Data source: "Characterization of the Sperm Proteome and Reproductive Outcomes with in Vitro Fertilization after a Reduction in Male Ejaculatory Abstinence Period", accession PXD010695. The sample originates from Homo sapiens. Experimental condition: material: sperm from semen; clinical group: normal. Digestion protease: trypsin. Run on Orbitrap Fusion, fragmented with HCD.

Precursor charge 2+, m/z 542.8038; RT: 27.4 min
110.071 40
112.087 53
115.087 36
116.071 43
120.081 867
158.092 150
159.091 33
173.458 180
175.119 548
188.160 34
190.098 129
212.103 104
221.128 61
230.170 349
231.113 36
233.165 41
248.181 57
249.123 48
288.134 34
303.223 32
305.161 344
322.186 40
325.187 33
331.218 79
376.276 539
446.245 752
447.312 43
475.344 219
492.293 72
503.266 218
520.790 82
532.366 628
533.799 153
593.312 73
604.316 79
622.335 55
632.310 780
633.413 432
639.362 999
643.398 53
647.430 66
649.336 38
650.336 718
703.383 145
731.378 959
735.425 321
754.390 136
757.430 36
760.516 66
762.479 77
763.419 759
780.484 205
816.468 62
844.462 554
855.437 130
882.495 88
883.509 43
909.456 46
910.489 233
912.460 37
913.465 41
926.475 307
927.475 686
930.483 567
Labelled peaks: y1 +R = 175.119; y2 +F = 322.186; y4 +GI = 492.293; y5 +F = 639.362; y6 +D = 754.390; b1 +(tmt)-T = 331.218; b2 +D = 446.245; b3 +F = 593.312; b4 +G = 650.336; b5 +I = 763.419; b6 +F = 910.489; y1-NH3 = 158.092; y2-NH3 = 305.161; y5-NH3 = 622.335; a1 = 303.223; a5 = 735.425; a6 = 882.495; p-H2O²⁺ = 533.799; imm. R-NH3 = 112.087; imm. F = 120.081; whole tag = 230.170
Likeliest peptide: (tmt)-TDFGIFR [confident, 99%]
Mods: a TMT 6/10/11-plex tag on the N-terminus; Calculated mass: 1083.5916 Da; Intensity explained: 46%; Cleavages seen: 6 of 6; From protein: Methylcrotonoyl-CoA carboxylase beta chain, mitochondrial (MCCC2, Q9HCC0); Position in protein: 556-562; Order taken from the database: none